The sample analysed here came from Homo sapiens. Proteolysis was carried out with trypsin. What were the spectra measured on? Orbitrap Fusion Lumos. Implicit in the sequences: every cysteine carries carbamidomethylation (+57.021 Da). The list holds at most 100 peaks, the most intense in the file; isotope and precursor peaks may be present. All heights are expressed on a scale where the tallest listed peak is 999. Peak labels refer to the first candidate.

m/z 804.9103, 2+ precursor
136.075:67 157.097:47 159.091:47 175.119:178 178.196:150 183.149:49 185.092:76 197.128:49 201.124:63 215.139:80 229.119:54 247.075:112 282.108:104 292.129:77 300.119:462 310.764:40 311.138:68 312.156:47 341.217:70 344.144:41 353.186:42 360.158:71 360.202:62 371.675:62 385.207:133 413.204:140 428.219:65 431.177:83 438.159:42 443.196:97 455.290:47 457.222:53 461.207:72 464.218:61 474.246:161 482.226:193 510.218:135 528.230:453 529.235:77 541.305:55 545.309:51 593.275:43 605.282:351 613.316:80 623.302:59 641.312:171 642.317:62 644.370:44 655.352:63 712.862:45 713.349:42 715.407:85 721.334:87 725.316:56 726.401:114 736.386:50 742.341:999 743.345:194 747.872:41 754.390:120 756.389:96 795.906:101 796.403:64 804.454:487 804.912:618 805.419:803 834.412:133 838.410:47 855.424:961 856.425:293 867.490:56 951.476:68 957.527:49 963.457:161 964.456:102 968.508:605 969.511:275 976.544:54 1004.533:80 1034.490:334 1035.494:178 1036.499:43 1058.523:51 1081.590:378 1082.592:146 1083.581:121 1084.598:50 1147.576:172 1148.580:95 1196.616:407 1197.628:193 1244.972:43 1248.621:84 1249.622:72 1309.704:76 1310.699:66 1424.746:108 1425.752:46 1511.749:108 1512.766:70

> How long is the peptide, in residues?
A total of 14 residues.

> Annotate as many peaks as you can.
y1 +R (175.119); y3 +NA (360.202); y4 +N (474.246); y5 +M (605.282); y6 +H (742.341); y7 +L (855.424); y7^2 (428.219); y8 +L (968.508); y9 +L (1081.590); y9^2 (541.305); y10 +D (1196.616); y11 +L (1309.704); y11^2 (655.352); y12 +D (1424.746); y12^2 (712.862); y13 +S (1511.749); y13^2 (756.389); b2 +PS (185.092); b3 +D (300.119); b4 +L (413.204); b5 +D (528.230); b6 +L (641.312); b7 +L (754.390); b8 +L (867.490); b9 +H (1004.533); y4-NH3 (457.222); y6-NH3 (725.316); y7-NH3 (838.410); y8-NH3 (951.476); y13-NH3^2 (747.872); b3-H2O (282.108); b5-H2O (510.218); b6-H2O (623.302); b7-H2O (736.386); a2 (157.097); a4 (385.207); a6 (613.316); a7 (726.401); a9 (976.544); parent-H2O^2 (795.906); parent^2 (804.912); internal DL-CO (201.124); internal DL (229.119); internal DLD (344.144); internal SDLD (431.177); internal LDLL (455.290); b5+i (529.235); b6+i (642.317); y6+i (743.345); parent-H2O^2+i (796.403); parent^2+i (805.419); y7+i (856.425); y8+i (969.511); y9+i (1082.592); y10+i (1197.628); y11+i (1310.699); y12+i (1425.752)

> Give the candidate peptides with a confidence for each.
PSDLDLLLHMNNAR
Probability: 99%
Alternative assignments: none close

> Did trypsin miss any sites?
No.

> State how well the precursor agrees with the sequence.
The computed m/z is 804.9118; the error is therefore -1.8 ppm.

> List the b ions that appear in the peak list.
b2, b3, b4, b5, b6, b7, b8 and b9.

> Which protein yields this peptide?
Protein THEM6 (THEM6, Q8WUY1), residues 56 to 69.